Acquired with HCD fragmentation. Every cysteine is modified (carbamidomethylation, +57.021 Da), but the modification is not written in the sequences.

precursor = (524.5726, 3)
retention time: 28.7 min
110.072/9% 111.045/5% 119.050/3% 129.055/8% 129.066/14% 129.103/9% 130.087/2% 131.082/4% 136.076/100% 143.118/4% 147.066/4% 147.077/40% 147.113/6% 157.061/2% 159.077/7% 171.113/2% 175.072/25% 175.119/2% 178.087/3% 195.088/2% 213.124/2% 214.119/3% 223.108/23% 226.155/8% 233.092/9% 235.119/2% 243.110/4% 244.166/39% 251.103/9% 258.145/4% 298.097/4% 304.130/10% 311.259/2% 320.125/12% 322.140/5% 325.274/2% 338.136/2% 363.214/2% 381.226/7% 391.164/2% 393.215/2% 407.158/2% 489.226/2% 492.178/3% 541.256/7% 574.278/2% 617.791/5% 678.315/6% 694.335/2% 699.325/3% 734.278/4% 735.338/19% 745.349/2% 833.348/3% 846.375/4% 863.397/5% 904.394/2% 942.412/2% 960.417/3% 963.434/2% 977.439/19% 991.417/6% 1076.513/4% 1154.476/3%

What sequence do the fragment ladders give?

The neutral mass is 1570.696 Da for the 3+ precursor at m/z 524.5726.

y ions: C-terminus first, starting mass water plus a proton (19.018):
y1 147.113: +128.095 = K
y2 244.166: +97.053 = P
y3 381.226: +137.060 = H
y4 541.256: +160.030 = C(+57.02)
y5 678.315: +137.059 = H
y6 735.338: +57.023 = G
y7 863.397: +128.059 = Q
y8 977.439: +114.042 = N
y9 1076.513: +99.074 = V
Mass difference, last y ion to MH+: 495.19 = an unread stretch

b ladder, starting at 1.007 for a proton, read from the N-terminus:
b2 175.072: +174.065 = maybe S + S
b3 338.136: +163.064 = Y

The complement of y 1076.513 lies 158.06 from b 338.136: maybe A + S, or G + T; order not shown

Partial sequence: {174.065}Y{158.06}VNQGHCHPK.

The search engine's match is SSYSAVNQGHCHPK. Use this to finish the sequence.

The gap of 174.065 is SS, calculated 174.064.
The gap of 158.06 is SA, calculated 158.069.
The peptide's calculated mass is 1570.695 Da.

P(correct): 99%
Assigned peaks: 110.072: immonium H; 129.103: y1-H2O; 130.087: y1-NH3; 131.082: int. SA-CO; 136.076: immonium Y; 143.118: int. AV-CO; 147.077: a2; 147.113: y1; 157.061: b2-H2O; 159.077: int. SA; 171.113: int. AV; 175.072: b2; 195.088: int. GH; 214.119: int. VN; 223.108: int. SY-CO; 226.155: y2-H2O; 233.092: int. SY-H2O; 235.119: int. HP; 243.110: int. NQ; 244.166: y2; 251.103: int. SY; 258.145: int. SAV; 298.097: int. HC; 304.130: int. YSA-H2O; 320.125: b3-H2O; 322.140: int. YSA; 338.136: b3; 363.214: y3-H2O; 381.226: y3; 407.158: b4-H2O; 489.226: y8++; 492.178: int. GHCH; 541.256: y4; 574.278: y10++; 617.791: y11++; 678.315: y5; 699.325: y12++; 735.338: y6; 846.375: y7-NH3; 863.397: y7; 960.417: y8-NH3; 977.439: y8; 1076.513: y9